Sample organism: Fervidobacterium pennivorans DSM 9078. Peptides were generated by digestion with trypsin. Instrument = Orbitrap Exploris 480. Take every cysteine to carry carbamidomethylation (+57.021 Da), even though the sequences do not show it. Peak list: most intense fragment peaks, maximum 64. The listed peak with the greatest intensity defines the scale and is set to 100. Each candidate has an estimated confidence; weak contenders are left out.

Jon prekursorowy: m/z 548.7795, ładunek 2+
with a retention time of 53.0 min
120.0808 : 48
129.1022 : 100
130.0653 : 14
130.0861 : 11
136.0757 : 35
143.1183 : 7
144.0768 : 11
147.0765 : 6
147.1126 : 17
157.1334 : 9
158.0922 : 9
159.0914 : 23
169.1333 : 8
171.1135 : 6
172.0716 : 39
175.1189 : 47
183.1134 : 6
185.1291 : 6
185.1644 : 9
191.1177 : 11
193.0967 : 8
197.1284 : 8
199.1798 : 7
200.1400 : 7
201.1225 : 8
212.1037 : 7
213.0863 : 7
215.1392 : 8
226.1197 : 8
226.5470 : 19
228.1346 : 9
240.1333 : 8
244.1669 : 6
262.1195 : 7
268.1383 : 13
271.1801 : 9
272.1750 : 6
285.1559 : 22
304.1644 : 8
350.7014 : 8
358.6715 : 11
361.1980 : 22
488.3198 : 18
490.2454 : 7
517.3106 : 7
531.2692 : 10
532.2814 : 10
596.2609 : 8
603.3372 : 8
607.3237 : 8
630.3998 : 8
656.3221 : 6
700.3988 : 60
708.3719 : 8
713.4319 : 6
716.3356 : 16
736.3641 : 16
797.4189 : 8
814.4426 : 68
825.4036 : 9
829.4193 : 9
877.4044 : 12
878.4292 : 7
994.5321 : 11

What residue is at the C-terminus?
R (arginine).

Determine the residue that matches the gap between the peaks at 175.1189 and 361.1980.
They sit 186.0791 apart, and that matches tryptophan (W) (residue mass 186.0793).

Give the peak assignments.
y1-NH3 (158.0922) | imm. W (159.0914) | y1 (175.1189) | b2 (268.1383) | b5++ (304.1644) | y5++ (358.6715) | y2 (361.1980) | y3 (490.2454) | b5 (607.3237) | a6 (708.3719) | y5 (716.3356) | b6 (736.3641) | y6 (829.4193)

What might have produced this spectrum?
[-17.0265]-QRLPEEWR
Confidence: 0.99
Also possible: none found